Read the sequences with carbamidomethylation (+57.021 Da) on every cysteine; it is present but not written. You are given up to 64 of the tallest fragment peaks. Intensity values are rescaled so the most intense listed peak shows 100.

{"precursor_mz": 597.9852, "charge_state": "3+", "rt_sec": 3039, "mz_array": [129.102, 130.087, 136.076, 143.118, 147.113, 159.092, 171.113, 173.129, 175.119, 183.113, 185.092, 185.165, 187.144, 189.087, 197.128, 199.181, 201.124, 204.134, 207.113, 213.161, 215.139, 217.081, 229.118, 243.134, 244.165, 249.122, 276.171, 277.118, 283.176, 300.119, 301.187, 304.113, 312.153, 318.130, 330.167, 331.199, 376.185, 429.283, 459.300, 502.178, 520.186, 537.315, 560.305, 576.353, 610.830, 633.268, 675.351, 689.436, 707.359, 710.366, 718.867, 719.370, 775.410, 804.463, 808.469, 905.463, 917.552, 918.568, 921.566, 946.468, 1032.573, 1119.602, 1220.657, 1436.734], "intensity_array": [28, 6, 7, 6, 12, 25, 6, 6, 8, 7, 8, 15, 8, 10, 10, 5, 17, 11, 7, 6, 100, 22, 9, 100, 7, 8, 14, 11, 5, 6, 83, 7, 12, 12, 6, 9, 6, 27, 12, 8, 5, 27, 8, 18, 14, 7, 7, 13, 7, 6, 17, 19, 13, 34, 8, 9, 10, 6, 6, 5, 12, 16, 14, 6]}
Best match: IEISETSDIDLFKPGK, probability 99%
PTMs: none
Chemical formula: C80H130N18O28
Theoretical neutral mass: 1790.9302 Da
Precursor mass error: +2.0 ppm
Observed mass: 1790.934 Da
Order not shown by the fragments: I1-E2
Matched peaks: y1-H2O = 129.102 | y1-NH3 = 130.087 | y1 = 147.113 | int IS-CO = 173.129 | int IS-H2O = 183.113 | int TS = 189.087 | int IS = 201.124 | y2 = 204.134 | a2 = 215.139 | int SE = 217.081 | int DI = 229.118 | b2 = 243.134 | int FK = 276.171 | y3-H2O = 283.176 | int SET-H2O = 300.119 | y3 = 301.187 | int TSD = 304.113 | int EIS-H2O = 312.153 | int SET = 318.130 | int EIS = 330.167 | int DLF = 376.185 | y4 = 429.283 | y10++ = 560.305 | y5 = 576.353 | y11++ = 610.830 | y12++ = 675.351 | y6 = 689.436 | y13++ = 718.867 | y13++ isotope = 719.370 | y14++ = 775.410 | y7 = 804.463 | y8 = 917.552 | y9 = 1032.573 | y10 = 1119.602 | y11 = 1220.657 | y13 = 1436.734

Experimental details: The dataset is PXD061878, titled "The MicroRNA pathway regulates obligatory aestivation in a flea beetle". The biological material was derived from Psylliodes chrysocephalus. Conditions of this sample: material: whole body, adult females (pool of 4). Proteins were cut into peptides with trypsin. The mass spectrometer used was Q Exactive, with HCD as the fragmentation method.